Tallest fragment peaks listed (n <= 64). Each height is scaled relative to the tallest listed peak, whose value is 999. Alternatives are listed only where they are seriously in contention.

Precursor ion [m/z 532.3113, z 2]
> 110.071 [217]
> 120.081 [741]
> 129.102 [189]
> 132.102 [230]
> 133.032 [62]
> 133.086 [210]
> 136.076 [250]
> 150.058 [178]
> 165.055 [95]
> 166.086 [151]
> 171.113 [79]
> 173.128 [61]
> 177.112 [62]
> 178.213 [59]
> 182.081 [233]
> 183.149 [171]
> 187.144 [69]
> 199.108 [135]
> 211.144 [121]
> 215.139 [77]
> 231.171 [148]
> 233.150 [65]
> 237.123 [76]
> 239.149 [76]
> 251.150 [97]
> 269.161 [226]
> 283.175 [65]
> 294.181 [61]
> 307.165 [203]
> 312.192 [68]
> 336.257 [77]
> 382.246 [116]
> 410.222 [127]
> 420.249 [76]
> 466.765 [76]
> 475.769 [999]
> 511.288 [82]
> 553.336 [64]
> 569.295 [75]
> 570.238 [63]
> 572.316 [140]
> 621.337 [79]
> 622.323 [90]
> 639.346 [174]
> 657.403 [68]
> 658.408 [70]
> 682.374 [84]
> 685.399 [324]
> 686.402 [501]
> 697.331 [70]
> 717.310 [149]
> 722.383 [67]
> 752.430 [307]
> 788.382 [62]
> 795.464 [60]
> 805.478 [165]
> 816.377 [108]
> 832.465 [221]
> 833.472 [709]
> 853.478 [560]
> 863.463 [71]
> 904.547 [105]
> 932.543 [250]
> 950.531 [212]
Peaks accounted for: 110.071 = imm(H) | 132.102 = y1+ | 183.149 = a2+ | 211.144 = b2+ | 251.150 = y2-H2O+ | 269.161 = y2+ | 294.181 = b3-H2O+ | 312.192 = b3+ | 382.246 = y3+ | 466.765 = b8++ | 475.769 = y8++ | 511.288 = y4+ | 553.336 = b5+ | 569.295 = int PTLQE | 621.337 = y5-H2O+ | 622.323 = y5-NH3+ | 639.346 = y5+ | 682.374 = b6+ | 752.430 = y6+ | 795.464 = b7+ | 853.478 = y7+ | 950.531 = y8+
Match: LPTLQELHL
Assignment confidence: firm, 99%
Mods: none
Calculated monoisotopic mass: 1062.6073 Da
Precursor mass error: +0.7 ppm
Intensity explained: 38%
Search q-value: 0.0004
Protein match: Ribonuclease inhibitor (RNH1, P13489)
Residues: 112-120
Organism: Homo sapiens
Measured neutral mass: 1062.608 Da
Residues whose order the peaks leave open: none

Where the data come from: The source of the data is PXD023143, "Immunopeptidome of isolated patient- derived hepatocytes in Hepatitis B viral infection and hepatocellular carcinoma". Organism of origin: Homo sapiens. Sample conditions: extract: HLA-I bound peptides (immunoprecipitation). The peptides went into the measurement without being digested by a protease. Instrument and fragmentation method: Orbitrap Fusion Lumos, HCD.